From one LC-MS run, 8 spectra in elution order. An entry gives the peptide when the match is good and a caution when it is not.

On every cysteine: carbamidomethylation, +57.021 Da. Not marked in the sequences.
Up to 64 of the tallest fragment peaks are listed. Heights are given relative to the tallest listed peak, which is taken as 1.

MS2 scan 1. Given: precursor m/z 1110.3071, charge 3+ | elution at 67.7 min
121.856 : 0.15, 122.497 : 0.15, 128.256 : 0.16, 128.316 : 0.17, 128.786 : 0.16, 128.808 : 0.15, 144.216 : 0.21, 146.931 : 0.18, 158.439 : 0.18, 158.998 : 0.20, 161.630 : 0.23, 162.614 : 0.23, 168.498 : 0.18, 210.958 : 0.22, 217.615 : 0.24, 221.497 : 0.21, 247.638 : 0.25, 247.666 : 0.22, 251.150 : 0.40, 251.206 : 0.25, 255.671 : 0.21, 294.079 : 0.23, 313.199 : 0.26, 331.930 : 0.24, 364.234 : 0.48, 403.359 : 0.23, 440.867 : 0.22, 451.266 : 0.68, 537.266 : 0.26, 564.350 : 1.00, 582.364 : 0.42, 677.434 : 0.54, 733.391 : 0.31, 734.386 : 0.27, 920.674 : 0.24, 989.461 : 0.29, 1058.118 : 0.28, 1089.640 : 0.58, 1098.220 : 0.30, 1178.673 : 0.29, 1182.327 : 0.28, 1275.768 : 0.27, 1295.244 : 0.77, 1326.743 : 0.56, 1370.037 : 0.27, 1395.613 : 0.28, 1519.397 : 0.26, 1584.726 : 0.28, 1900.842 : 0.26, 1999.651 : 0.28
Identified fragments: y7 = 733.39; y26^2 = 1326.74; b4 = 451.27; b5 = 564.35; b6 = 677.43; y6-CH4SO = 582.36; int(LHL) = 364.23
Best match: TVLHLIPSGILRENVTSIIGNGVVLSPAALM[Oxidation]K - 60%; alternatively something unlisted - 40%

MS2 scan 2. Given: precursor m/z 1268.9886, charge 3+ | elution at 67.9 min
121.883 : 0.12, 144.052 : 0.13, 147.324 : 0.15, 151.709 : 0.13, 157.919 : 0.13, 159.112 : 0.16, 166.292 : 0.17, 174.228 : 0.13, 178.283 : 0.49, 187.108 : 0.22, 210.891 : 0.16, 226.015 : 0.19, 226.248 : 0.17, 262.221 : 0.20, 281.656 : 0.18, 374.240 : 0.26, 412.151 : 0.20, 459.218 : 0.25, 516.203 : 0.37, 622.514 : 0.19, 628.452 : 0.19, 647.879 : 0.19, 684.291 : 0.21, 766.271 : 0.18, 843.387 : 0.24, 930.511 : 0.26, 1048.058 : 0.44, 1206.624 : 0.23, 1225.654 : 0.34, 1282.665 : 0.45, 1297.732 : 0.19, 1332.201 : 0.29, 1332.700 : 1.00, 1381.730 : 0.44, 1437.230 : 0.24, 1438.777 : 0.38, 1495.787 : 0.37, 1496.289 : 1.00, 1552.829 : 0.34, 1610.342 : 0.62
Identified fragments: y3 = 374.24; y17^2 = 930.51; y24^2 = 1282.67; y25^2 = 1332.20; y26^2 = 1381.73; y28^2 = 1495.79; b2 = 187.11; b5 = 459.22; b7-H2O = 684.29; a2 = 159.11; y28^2+i = 1496.29
Best match: SVANSQDIDLVVDANAVAYNSSDVKDITADVLKQVK - 60%; alternatively something unlisted - 40%

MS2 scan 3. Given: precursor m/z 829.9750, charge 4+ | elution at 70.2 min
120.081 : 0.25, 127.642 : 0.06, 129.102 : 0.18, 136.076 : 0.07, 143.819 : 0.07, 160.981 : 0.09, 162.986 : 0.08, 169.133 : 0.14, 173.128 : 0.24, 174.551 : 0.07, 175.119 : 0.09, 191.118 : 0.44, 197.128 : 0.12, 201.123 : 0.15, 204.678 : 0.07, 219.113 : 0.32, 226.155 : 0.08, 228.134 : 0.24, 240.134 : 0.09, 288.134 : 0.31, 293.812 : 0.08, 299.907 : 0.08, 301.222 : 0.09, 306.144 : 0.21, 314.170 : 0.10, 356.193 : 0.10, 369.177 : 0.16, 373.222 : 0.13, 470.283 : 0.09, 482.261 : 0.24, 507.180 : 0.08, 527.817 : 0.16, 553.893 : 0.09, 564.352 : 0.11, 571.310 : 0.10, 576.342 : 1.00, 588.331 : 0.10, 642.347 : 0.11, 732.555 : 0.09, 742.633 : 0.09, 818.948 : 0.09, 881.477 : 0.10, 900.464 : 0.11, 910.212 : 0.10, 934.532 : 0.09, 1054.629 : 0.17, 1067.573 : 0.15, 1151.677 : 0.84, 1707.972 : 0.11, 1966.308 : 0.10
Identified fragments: y5 = 588.33; y9 = 1054.63; y9^2 = 527.82; y10 = 1151.68; y10^2 = 576.34; b2 = 219.11; b3 = 306.14; y1-H2O = 129.10; y2-NH3 = 201.12; y5-NH3 = 571.31; y8-H2O^2 = 470.28; b3-H2O = 288.13; a2 = 191.12; int(PV-CO) = 169.13; int(PV) = 197.13; int(VDV) = 314.17; int(DGPV) = 369.18; int(PPQIK) = 564.35; F immonium = 120.08
Best match: AFSIDGPVLVDVVVAKEELAIPPQIKLEQAK - 60%; alternatively something unlisted - 40%

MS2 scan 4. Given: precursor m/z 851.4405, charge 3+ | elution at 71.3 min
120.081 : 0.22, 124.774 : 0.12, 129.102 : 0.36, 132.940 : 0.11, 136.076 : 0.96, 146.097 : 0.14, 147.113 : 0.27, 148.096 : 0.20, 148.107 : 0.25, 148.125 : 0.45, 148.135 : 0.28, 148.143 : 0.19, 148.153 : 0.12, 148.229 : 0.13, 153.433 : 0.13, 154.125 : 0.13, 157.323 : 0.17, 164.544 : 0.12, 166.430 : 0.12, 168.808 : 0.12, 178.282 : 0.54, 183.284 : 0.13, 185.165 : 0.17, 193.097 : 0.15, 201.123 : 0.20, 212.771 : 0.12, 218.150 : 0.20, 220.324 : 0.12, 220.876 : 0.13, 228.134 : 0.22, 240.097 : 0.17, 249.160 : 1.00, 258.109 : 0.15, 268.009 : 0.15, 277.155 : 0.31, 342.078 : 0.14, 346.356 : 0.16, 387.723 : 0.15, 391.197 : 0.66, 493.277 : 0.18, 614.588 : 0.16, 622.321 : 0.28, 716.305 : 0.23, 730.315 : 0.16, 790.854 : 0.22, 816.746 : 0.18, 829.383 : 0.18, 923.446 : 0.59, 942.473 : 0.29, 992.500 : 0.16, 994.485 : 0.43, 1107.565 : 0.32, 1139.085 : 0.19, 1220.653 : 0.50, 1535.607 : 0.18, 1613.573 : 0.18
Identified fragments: y1 = 147.11; y2 = 218.15; y4 = 493.28; y5 = 622.32; y8 = 923.45; y9 = 994.49; y10 = 1107.57; y11 = 1220.65; b2 = 277.16; b3 = 391.20; y1-H2O = 129.10; y2-NH3 = 201.12; a2 = 249.16; int(LN) = 228.13; int(EQ-H2O) = 240.10; int(EQ) = 258.11; F immonium = 120.08; Y immonium = 136.08
Best match: YLNLLDYSHNVLLASDVEQFAK - 90%

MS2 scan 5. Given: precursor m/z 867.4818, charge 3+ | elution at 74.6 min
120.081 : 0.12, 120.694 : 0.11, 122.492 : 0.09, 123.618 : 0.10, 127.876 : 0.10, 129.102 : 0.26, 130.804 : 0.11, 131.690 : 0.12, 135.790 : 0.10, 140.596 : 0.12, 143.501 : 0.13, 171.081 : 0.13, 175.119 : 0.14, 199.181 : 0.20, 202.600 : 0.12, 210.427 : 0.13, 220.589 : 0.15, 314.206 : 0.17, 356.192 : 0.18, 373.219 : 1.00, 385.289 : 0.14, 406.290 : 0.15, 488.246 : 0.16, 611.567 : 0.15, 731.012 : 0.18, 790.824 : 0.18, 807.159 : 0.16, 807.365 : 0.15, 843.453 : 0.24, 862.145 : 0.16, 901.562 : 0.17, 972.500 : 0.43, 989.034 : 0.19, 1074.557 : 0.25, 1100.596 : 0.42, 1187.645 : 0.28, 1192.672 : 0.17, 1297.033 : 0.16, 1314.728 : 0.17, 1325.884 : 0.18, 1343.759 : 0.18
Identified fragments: y1 = 175.12; y3 = 373.22; y4 = 488.25; y7 = 843.45; y8 = 972.50; y9 = 1100.60; y11 = 1314.73; b10 = 1074.56; b11 = 1187.65; y3-NH3 = 356.19; a2 = 199.18; a3 = 314.21; F immonium = 120.08
Best match: LIDGRESVGFLVTIKELLEDPTR - 90%

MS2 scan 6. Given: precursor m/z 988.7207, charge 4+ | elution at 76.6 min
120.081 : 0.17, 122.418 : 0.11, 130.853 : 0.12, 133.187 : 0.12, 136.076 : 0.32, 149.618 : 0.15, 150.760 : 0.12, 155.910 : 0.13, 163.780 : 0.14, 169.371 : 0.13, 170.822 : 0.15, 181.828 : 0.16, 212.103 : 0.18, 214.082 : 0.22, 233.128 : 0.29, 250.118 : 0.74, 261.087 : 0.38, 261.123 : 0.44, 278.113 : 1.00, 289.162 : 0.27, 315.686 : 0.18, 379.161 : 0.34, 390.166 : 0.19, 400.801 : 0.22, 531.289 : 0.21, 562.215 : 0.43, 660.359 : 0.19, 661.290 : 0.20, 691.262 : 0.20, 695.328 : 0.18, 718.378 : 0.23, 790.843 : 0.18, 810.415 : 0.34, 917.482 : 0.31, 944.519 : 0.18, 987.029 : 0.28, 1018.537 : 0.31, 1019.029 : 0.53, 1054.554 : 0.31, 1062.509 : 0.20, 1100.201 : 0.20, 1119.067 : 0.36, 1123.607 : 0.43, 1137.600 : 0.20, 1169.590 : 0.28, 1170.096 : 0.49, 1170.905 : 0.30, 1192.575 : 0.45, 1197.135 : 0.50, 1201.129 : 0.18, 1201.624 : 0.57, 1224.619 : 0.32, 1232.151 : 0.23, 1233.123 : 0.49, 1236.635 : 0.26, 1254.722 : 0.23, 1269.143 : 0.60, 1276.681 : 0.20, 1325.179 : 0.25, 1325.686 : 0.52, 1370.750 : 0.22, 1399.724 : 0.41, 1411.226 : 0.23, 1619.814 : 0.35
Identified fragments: y2 = 289.16; y4 = 531.29; y8 = 944.52; y13 = 1619.81; y13^2 = 810.42; y15^2 = 917.48; y17^2 = 1018.54; y22^2 = 1233.12; y24^2 = 1325.18; b2 = 278.11; b3 = 379.16; y11-CH4SO = 1254.72; y22-CH4SO^2 = 1201.13; y22-NH3^2 = 1224.62; b2-NH3 = 261.09; a2 = 250.12; int(PYE) = 390.17; int(PYEGD) = 562.22; int(PYEGDE) = 691.26; F immonium = 120.08; Y immonium = 136.08; y24^2+i = 1325.69
Best match: NYTPYEGDESFLAGATEATTTLWDKVM[Oxidation]EGVKLENR - 90%

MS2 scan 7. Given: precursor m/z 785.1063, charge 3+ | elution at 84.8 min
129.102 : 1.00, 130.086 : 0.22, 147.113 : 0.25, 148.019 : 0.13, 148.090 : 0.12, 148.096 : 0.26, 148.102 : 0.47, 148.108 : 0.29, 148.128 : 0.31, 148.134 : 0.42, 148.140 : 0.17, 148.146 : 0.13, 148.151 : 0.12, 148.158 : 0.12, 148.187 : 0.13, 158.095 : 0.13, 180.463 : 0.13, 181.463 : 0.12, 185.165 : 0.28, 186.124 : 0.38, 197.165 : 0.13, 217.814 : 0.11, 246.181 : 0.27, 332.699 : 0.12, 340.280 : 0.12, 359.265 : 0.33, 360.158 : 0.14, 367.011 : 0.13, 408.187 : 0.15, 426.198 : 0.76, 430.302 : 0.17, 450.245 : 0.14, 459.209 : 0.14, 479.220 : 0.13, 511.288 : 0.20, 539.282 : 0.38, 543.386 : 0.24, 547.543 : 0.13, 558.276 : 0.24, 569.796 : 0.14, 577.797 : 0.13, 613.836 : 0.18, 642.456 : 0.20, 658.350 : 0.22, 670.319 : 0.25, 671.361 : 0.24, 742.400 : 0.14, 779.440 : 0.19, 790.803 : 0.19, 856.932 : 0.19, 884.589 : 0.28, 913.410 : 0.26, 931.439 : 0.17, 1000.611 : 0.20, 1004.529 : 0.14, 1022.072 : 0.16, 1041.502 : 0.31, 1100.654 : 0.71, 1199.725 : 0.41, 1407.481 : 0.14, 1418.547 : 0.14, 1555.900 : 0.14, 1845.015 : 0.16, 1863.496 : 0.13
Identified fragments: y1 = 147.11; y2 = 246.18; y3 = 359.27; y4 = 430.30; y5 = 543.39; y6 = 642.46; y8 = 884.59; y10 = 1100.65; y11 = 1199.73; y19^2 = 1022.07; b4 = 426.20; b5 = 539.28; b6 = 670.32; b9 = 913.41; b10 = 1041.50; b11^2 = 577.80; y1-H2O = 129.10; y1-NH3 = 130.09; b4-H2O = 408.19; a5 = 511.29; int(DIM) = 360.16; int(TDEL) = 459.21
Best match: [Gln->pyro-Glu]-QAKDIMDAGKLVTDELVIALVK - 99%

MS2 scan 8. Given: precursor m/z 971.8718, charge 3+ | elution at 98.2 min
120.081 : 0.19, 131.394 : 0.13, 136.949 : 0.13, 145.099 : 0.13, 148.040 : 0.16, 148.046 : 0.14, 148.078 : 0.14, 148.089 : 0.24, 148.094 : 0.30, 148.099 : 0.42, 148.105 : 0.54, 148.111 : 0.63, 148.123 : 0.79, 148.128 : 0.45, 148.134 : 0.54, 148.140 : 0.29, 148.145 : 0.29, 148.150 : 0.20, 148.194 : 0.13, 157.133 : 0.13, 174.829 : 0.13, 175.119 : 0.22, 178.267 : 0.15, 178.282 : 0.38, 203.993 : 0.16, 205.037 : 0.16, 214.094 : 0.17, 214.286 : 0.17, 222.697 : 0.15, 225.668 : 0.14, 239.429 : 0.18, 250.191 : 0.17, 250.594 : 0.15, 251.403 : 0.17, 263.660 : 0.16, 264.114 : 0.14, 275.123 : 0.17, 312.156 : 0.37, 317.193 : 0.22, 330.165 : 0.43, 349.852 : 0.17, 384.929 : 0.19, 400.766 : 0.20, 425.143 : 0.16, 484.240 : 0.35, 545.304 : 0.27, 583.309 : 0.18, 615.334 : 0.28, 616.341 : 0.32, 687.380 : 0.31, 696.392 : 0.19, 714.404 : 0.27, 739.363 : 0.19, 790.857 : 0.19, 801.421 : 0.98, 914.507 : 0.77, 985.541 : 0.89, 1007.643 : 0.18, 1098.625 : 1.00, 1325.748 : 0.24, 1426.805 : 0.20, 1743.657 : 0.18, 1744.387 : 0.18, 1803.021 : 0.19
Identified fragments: y1 = 175.12; y3 = 317.19; y5 = 545.30; y6 = 616.34; y7 = 687.38; y8 = 801.42; y9 = 914.51; y10 = 985.54; y11 = 1098.63; y13 = 1325.75; y14 = 1426.81; b3 = 330.17; b6 = 615.33; b7 = 714.40; b3-H2O = 312.16; b7-H2O = 696.39; F immonium = 120.08
Best match: ISEITAVINSIAFQTNILALNAAVEAAR - 99%

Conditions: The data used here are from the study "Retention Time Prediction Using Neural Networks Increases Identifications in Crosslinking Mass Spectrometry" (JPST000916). The sample was sourced from Escherichia coli. E. coli K-12 lysate SEC-fractionated, crosslinked with DSS, pooled, reduced/alkylated, LysC/trypsin digested, SCX and hSAX fractionated; nano-RP C18 50 cm LC, Q Exactive HF (or Fusion Lumos), top10 stepped-HCD, precursors z=3-6. The sample: material: Fanconi anaemia monoubiquitin ligase complex; extract: SCX fractionation; fraction: SCX 25 to 28. The peptides come from proteins digested with trypsin.